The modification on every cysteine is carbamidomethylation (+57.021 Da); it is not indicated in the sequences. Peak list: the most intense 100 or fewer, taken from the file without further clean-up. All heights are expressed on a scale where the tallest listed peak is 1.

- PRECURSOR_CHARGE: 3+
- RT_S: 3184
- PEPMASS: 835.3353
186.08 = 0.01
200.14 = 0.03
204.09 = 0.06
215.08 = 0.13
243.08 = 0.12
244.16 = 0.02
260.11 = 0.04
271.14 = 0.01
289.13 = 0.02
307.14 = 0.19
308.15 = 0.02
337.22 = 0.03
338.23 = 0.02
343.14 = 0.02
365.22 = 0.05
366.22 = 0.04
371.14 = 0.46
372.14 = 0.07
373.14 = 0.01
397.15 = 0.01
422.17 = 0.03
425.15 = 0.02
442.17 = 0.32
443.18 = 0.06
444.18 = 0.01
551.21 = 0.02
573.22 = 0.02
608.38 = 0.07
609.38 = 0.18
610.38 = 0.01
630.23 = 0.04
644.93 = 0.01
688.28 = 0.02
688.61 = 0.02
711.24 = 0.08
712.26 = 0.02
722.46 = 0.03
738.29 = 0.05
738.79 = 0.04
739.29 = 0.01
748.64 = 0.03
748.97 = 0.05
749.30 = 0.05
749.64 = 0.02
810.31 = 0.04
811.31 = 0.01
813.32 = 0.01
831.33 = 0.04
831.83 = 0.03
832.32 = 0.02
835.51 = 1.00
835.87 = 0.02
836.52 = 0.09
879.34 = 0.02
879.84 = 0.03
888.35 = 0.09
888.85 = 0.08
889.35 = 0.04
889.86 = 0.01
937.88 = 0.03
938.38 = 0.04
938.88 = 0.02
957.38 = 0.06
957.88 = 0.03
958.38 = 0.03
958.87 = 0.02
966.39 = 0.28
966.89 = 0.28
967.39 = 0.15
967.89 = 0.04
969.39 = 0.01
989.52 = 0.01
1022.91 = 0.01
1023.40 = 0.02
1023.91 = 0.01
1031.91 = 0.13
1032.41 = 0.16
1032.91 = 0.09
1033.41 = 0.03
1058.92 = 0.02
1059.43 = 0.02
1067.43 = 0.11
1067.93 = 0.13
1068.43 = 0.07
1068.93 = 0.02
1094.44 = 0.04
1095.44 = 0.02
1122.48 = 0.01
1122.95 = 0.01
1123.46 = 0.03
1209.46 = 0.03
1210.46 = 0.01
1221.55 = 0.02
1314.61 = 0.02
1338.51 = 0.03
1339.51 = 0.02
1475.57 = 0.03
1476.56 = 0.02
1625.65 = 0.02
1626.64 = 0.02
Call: CVQ[Ammonia-loss]AMGVNWHEDHFVCEDCK (prob. 0.75)
Neutral mass: 2502.984 Da
Fragment matches:
260.11 b2
289.13 y2-H2O
307.14 y2
308.15 y2+i
343.14 a3
371.14 b3
372.14 b3+i
422.17 y3
425.15 b4-NH3
442.17 b4
443.18 b4+i
551.21 y4
573.22 b5
630.23 b6
711.24 y5
738.29 y11^2
738.79 y11^2+i
739.29 y11^2+2i
810.31 y6
811.31 y6+i
831.33 y12^2
831.83 y12^2+i
879.34 y13-H2O^2
879.84 y13-NH3^2
888.35 y13^2
888.85 y13^2+i
889.35 y13^2+2i
889.86 y13^2+3i
937.88 y14^2
938.38 y14^2+i
938.88 y14^2+2i
957.38 y7
966.39 y15^2
966.89 y15^2+i
967.39 y15^2+2i
967.89 y15^2+3i
1022.91 y16-H2O^2
1023.40 y16-NH3^2
1023.91 y16-NH3^2+i
1031.91 y16^2
1032.41 y16^2+i
1032.91 y16^2+2i
1033.41 y16^2+3i
1058.92 y17-NH3^2
1059.43 y17-NH3^2+i
1067.43 y17^2
1067.93 y17^2+i
1068.43 y17^2+2i
1068.93 y17^2+3i
1094.44 y8
1095.44 y8+i
1122.95 y18^2
1123.46 y18^2+i
1209.46 y9
1210.46 y9+i
1338.51 y10
1339.51 y10+i
1475.57 y11
1476.56 y11+i

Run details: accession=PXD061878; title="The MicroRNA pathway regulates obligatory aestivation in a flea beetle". The sample analysed here came from Psylliodes chrysocephalus. The study asks whether the microRNA pathway regulates obligatory summer dormancy (aestivation) in the cabbage stem flea beetle. Female adults fed dsRNA against Dicer-1 and Drosha, or control dsRNA against GFP, were sampled before aestivation (5 days) and during aestivation (15 days), with controls also at 30 days. Whole-body proteomes were compared by label-free quantification. Sample details: material: whole body, adult females (pool of 4). Proteins were proteolysed with trypsin. Instrument and fragmentation method: Q Exactive, HCD.